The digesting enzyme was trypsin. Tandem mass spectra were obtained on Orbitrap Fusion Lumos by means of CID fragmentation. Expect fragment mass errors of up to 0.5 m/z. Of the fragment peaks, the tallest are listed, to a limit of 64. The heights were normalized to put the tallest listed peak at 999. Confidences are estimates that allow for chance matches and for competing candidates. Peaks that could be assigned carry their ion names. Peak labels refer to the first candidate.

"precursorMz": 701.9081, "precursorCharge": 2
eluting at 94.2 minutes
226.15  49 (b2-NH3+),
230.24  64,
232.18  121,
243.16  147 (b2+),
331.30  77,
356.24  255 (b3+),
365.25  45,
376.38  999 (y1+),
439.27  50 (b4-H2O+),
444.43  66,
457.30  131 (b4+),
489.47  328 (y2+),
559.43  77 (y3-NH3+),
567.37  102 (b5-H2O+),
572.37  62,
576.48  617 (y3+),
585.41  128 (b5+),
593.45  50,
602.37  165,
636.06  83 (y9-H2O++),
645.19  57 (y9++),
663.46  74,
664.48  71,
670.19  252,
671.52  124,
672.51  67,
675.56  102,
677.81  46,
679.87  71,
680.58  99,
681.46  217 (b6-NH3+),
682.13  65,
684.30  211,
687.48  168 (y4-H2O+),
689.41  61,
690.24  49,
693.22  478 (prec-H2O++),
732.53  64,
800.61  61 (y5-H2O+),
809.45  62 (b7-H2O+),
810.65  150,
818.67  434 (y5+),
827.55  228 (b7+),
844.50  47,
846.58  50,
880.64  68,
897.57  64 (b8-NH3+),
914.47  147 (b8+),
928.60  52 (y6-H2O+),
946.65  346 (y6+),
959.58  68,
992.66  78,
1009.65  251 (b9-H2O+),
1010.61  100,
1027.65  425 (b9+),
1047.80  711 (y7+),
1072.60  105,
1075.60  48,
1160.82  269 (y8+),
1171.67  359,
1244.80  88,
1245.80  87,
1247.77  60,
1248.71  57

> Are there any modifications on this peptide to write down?
Yes. Reportable: a TMT 6/10/11-plex tag on K10.

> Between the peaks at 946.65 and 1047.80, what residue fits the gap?
They sit 101.15 apart, and that matches threonine (T) (residue mass 101.05).

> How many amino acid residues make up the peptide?
It has 10 residues.

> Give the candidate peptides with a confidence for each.
NQITQLESLK[TMT6plex]
Certainty: high

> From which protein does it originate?
Centrosomal protein of 55 kDa (CEP55, Q53EZ4), residues 389 to 398.

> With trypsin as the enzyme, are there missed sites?
None were missed.

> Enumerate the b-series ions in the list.
b2, b3, b4, b5, b7, b8 and b9.